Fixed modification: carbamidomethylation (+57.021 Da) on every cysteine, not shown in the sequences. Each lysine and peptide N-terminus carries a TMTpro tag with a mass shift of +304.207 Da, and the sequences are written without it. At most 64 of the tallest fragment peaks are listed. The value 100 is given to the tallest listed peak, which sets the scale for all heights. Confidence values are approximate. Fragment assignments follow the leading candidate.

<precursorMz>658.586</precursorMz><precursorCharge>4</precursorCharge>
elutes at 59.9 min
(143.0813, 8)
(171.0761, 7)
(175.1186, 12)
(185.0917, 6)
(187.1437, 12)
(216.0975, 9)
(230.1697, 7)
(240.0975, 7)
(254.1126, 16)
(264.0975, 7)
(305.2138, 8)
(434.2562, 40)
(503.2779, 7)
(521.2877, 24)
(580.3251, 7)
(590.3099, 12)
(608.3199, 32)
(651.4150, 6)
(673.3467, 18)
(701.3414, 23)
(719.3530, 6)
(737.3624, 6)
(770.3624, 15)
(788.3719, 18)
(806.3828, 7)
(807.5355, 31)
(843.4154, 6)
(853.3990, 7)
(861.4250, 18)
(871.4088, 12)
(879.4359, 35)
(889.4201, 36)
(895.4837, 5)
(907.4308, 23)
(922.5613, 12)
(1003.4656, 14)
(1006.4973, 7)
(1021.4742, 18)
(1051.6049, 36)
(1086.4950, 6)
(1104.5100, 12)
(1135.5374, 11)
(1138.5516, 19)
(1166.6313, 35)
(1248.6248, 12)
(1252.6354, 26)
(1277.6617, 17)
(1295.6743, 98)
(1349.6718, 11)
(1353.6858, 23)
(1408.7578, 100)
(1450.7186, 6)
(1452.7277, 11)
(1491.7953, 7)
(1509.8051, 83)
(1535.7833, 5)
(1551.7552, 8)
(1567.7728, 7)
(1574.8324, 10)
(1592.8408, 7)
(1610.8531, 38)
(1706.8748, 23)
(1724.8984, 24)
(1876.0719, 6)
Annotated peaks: 175.1186 (y1 +R); 807.5355 (y4 +TKV); 922.5613 (y5 +D); 1051.6049 (y6 +E); 1166.6313 (y7 +D); 1295.6743 (y8 +E); 1408.7578 (y9 +I); 1509.8051 (y10 +T); 1610.8531 (y11 +T); 1724.8984 (y12 +N); 434.2562 (b1 +E); 521.2877 (b2 +S); 608.3199 (b3 +S); 737.3624 (b4 +E); 806.3828 (b5 +S(-h2o)); 907.4308 (b6 +T); 1021.4742 (b7 +N); 1277.6617 (y8-H2O); 1491.7953 (y10-H2O); 1592.8408 (y11-H2O); 1706.8748 (y12-H2O); 503.2779 (b2-H2O); 590.3099 (b3-H2O); 719.3530 (b4-H2O); 788.3719 (b5-H2O); 889.4201 (b6-H2O); 1003.4656 (b7-H2O); 1104.5100 (b8-H2O); 580.3251 (a3); 879.4359 (a6); 143.0813 (internal-S(-h2o)T-CO); 171.0761 (internal-S(-h2o)T); 216.0975 (internal-TN); 305.2138 (cleaved tag)
Candidate peptides:
1. ESSES(-h2o)TNTTIEDEDTKVR 70%
2. ESSE(-h2o)STNTTIEDEDTKVR 15%
From protein: Calcium/calmodulin-dependent protein kinase type II subunit alpha (Camk2a, P11275)
Protein positions: 329-346
Organism: Rattus norvegicus

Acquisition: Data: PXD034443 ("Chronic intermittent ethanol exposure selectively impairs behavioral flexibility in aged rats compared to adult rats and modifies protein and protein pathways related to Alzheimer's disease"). The sample was obtained from Rattus norvegicus. Proteins were subjected to digestion with trypsin. The measurements were made on Q Exactive HF.